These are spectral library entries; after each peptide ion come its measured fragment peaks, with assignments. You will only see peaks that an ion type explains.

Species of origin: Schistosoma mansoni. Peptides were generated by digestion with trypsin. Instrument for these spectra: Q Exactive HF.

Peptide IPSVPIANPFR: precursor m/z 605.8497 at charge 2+
#1 814.456/10000 [y7]
#2 86.097/4500 [imm(L/I)]
#3 1000.551/1691 [y9]
#4 120.081/939 [imm(F)]
#5 175.119/809 [y1]
#6 185.092/768 [internal-PS]
#7 183.149/741 [a2]
#8 167.081/552 [internal-PS-H2O]
#9 266.150/417 [internal-PSV-H2O]
#10 717.407/406 [y6]
#11 280.165/383 [b3-H2O]
#12 284.159/373 [internal-PSV]
#13 211.144/335 [b2]
#14 298.176/320 [b3]
Assignment confidence: very high

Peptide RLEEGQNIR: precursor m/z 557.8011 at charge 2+
#1 1114.591/10000 [precursor]
#2 827.399/3010 [b7]
#3 958.491/1830 [y8]
#4 175.119/1725 [y1]
#5 549.286/1409 [precursor-NH3²⁺]
#6 912.488/1151 [a8]
#7 716.367/1129 [y6]
#8 845.404/1120 [y7]
#9 86.097/992 [imm(L/I)]
#10 587.323/972 [y5]
#11 713.356/832 [b6]
#12 810.375/804 [b7-NH3]
#13 940.483/679 [b8]
#14 528.277/611 [b4]
#15 288.202/536 [y2]
#16 799.407/493 [a7]
#17 112.087/453 [imm(R-NH3)]
#18 158.092/449 [y1-NH3]
#19 399.235/283 [b3]
#20 685.360/241 [a6]
#21 157.108/237 [y1-H2O]
#22 585.298/228 [b5]
#23 941.473/210 [y8-NH3]
#24 385.218/168 [y3-NH3]
#25 698.354/156 [y6-H2O]
#26 371.238/153 [a3]
#27 270.191/144 [b2]
#28 87.055/117 [imm(N)]
#29 271.176/109 [y2-NH3]
Assignment confidence: very high

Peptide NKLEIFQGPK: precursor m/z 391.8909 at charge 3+
#1 86.097/10000 [imm(L/I)]
#2 120.081/9736 [imm(F)]
#3 101.071/3562 [imm(Q)]
#4 576.313/3067 [y5]
#5 301.186/2521 [y3]
#6 84.081/2147 [imm(K-NH3)]
#7 485.270/2108 [b4]
#8 84.045/2106 [imm(E-H2O)]
#9 412.217/1811 [y4-NH3]
#10 244.165/1230 [y2]
#11 429.246/793 [y4]
#12 411.234/666 [y4-H2O]
#13 226.154/660 [y2-H2O]
#14 243.145/613 [b2]
#15 598.355/597 [b5]
#16 467.262/564 [b4-H2O]
#17 356.229/516 [b3]
Assignment confidence: very high

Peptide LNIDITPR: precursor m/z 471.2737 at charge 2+
#1 86.097/10000 [imm(L/I)]
#2 601.329/6147 [y5]
#3 486.303/5928 [y4]
#4 714.413/4570 [y6]
#5 228.134/3655 [b2]
#6 255.144/1644 [y2-NH3]
#7 211.107/1260 [b2-NH3]
#8 200.139/1202 [a2]
#9 373.219/1110 [y3]
#10 70.065/1028 [imm(P)]
#11 272.171/792 [y2]
#12 175.119/708 [y1]
#13 468.290/322 [y4-H2O]
#14 811.433/302 [y7-NH3]
#15 229.118/227 [internal-ID]
#16 201.123/201 [internal-ID-CO]
#17 88.040/198 [imm(D)]
#18 87.055/176 [imm(N)]
#19 158.092/102 [y1-NH3]
Assignment confidence: very high

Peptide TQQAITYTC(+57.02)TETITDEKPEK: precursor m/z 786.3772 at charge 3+
#1 230.113/10000 [b2]
#2 846.419/9994 [y7]
#3 373.207/9830 [y3]
#4 1060.549/9798 [y9]
#5 1551.717/6061 [y13]
#6 1450.671/5948 [y12]
#7 1290.644/5035 [y11]
#8 630.345/4103 [y5]
#9 1189.590/4065 [y10]
#10 501.303/3665 [y4]
#11 429.208/3526 [b4]
#12 959.499/3495 [y8]
#13 237.123/3486 [internal-TY-CO]
#14 1714.778/2927 [y14]
#15 265.118/2456 [internal-TY]
#16 200.103/2097 [internal-QA]
#17 358.171/2058 [b3]
#18 313.187/1691 [internal-QAI]
#19 745.369/1662 [y6]
#20 346.123/1457 [internal-TDE]
#21 187.144/1262 [internal-IT-CO]
#22 1815.839/1131 [y15]
#23 227.102/960 [internal-PE]
#24 172.107/948 [internal-QA-CO]
#25 411.199/936 [b4-H2O]
#26 212.102/933 [b2-H2O]
#27 1042.531/926 [y9-H2O]
#28 215.138/860 [internal-IT]
#29 276.155/806 [y2]
#30 258.144/791 [y2-H2O]
#31 286.176/648 [internal-AIT]
#32 262.085/626 [internal-TC(+57.02)]
#33 213.087/575 [b2-NH3]
#34 412.182/488 [b4-NH3]
Assignment confidence: very high